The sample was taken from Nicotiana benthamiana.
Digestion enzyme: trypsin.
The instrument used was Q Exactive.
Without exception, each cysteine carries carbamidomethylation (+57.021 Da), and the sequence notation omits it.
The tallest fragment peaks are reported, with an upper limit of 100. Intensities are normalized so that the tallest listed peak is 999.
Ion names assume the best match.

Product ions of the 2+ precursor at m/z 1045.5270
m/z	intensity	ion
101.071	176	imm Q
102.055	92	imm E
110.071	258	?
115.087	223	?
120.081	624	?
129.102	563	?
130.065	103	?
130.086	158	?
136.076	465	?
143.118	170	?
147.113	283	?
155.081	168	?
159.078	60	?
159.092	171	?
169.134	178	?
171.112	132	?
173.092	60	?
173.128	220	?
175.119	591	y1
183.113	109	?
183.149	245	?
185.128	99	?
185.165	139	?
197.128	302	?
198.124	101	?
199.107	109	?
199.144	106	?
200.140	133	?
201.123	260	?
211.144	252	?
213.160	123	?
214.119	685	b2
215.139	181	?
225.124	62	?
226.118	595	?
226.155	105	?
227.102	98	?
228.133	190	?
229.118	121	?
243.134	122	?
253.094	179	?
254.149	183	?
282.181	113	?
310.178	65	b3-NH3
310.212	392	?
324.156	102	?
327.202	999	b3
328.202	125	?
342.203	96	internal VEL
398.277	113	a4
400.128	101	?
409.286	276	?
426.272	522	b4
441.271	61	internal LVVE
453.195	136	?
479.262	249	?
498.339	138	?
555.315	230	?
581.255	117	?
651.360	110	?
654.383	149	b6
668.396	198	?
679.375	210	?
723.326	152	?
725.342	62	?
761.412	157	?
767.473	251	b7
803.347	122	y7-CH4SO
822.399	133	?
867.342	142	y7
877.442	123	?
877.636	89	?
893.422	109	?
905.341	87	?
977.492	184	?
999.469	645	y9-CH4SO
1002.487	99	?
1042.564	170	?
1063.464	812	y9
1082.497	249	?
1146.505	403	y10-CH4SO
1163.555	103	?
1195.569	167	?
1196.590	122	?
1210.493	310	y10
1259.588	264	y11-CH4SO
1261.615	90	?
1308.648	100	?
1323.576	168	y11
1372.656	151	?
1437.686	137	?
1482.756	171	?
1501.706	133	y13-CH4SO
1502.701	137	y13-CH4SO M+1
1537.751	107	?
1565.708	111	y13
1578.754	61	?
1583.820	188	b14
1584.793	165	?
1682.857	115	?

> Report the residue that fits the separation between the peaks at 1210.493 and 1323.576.
The gap amounts to 113.083; the matching residue is leucine or isoleucine (L/I) at residue mass 113.084.

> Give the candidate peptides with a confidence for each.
{"VNLVVELIM[Oxidation]PVACEQGM[Oxidation]R": "99%"}